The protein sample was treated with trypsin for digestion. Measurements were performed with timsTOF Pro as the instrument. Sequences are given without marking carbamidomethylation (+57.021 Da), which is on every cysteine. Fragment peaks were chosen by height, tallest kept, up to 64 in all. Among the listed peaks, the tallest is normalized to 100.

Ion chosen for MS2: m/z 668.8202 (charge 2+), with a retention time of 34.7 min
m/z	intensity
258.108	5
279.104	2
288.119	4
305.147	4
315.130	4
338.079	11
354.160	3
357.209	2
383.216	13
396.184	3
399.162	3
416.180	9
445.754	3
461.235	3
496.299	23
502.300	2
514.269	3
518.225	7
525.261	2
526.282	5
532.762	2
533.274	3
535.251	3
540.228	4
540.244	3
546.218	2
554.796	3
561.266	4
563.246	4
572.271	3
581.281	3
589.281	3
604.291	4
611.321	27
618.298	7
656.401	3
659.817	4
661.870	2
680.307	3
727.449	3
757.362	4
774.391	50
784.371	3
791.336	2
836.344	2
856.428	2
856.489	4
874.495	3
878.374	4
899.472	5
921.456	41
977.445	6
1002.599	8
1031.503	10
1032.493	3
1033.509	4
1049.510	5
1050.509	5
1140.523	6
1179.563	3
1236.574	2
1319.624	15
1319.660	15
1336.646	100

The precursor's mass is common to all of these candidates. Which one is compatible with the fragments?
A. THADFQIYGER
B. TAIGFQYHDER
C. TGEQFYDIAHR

Choose C, TGEQFYDIAHR. Series b and y, matched ions: 1 for A, 1 for B and 12 for C.

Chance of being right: 99%
Fragment assignments: 383.216 y3, 496.299 y4, 611.321 y5, 774.391 y6, 921.456 y7, 461.235 y7++, 1049.510 y8, 525.261 y8++, 618.298 y10++, 288.119 b3, 416.180 b4, 563.246 b5, 757.362 y6-NH3, 1031.503 y8-H2O, 1032.493 y8-NH3, 581.281 y9-NH3++, 546.218 b5-NH3, 535.251 a5, 659.817 precursor-H2O++, 258.108 internal EQ, 315.130 internal GEQ, 1050.509 y8 13C